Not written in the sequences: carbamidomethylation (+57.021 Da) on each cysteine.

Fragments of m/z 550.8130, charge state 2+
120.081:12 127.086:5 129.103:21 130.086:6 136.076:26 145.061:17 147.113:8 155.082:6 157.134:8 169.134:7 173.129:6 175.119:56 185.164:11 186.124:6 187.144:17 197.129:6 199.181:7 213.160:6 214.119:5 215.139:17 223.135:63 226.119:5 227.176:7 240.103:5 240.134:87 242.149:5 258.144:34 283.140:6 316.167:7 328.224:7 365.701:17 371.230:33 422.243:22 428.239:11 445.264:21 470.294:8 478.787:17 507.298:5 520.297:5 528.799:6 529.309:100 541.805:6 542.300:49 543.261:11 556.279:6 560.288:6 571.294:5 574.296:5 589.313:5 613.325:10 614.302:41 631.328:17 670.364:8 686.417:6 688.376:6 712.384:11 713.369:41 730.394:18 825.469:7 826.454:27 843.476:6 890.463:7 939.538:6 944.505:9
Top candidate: [Carbamyl]-TLLVADNRR (0.90)
Modified residues: carbamylation on the N-terminus | Monoisotopic mass: 1099.6098 Da | Precursor mass error: +1.5 ppm | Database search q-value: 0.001 | Precursor neutral mass: 1099.611 Da | Order not fixed by the main ion series: N7-R8
Explained peaks:
y1 +R	175.119
y3 +NR	445.264
y4 +D	560.288
y5 +A	631.328
y5(2+)	316.167
y6 +V	730.394
y6(2+)	365.701
y7 +L	843.476
y7(2+)	422.243
y8(2+) +L	478.787
b1 +[Carbamyl]-T	145.061
b2 +L	258.144
b3 +L	371.230
b4 +V	470.294
y3-NH3	428.239
y4-NH3	543.261
y5-NH3	614.302
y6-H2O	712.384
y6-NH3	713.369
y7-H2O	825.469
y7-NH3	826.454
y8-NH3	939.538
b2-H2O	240.134
prec-H2O(2+)	541.805
prec-NH3(2+)	542.300
int. LV-CO	185.164
int. LL-CO	199.181
int. LV	213.160
int. LL	227.176

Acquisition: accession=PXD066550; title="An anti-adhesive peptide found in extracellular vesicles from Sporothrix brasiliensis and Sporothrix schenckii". The sample comes from Sporothrix sp. Digestion protease: trypsin. These are HCD spectra acquired on Orbitrap Exploris 480.